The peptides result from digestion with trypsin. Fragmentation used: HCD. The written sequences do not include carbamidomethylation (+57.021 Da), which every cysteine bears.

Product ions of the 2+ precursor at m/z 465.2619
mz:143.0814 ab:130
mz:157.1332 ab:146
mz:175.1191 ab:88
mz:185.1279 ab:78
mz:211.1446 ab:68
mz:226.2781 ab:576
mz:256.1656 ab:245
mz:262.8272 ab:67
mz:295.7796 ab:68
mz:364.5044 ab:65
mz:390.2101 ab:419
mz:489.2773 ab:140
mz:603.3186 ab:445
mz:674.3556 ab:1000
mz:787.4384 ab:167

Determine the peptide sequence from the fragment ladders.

The precursor, m/z 465.2619 with charge state 2+, has neutral mass 928.509 Da.

y ladder from the C-terminus, baseline water + proton = 19.018:
y1 175.1191: +156.1013 = R
y 390.2101: +215.0910 = a gap that could be N + T, or Q + S
y 489.2773: +99.0672 = V
y 603.3186: +114.0413 = N
y 674.3556: +71.0370 = A
y 787.4384: +113.0828 = L/I
Step from the final y ion to the whole peptide (MH+): 142.08 = maybe A + A

b ions read from the N-terminal end; the starting point is a proton (1.007):
b2 143.0814: +142.0741 = maybe A + A
b3 256.1656: +113.0842 = L/I

From these steps alone: {142.0741}LANV{215.0910}R. Any L could be I.

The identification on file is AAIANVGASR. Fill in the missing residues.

Gap 142.0741 -> AA (142.074)
Gap 215.0910 -> GAS (215.091)
Calculated mass 928.509 Da; observed 928.509 Da.

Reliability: very high
Peak assignments: y1 at 175.12, y4 at 390.21, y5 at 489.28, y6 at 603.32, y7 at 674.36, y8 at 787.44, b2 at 143.08, b3 at 256.17, int AI-CO at 157.13, int AI at 185.13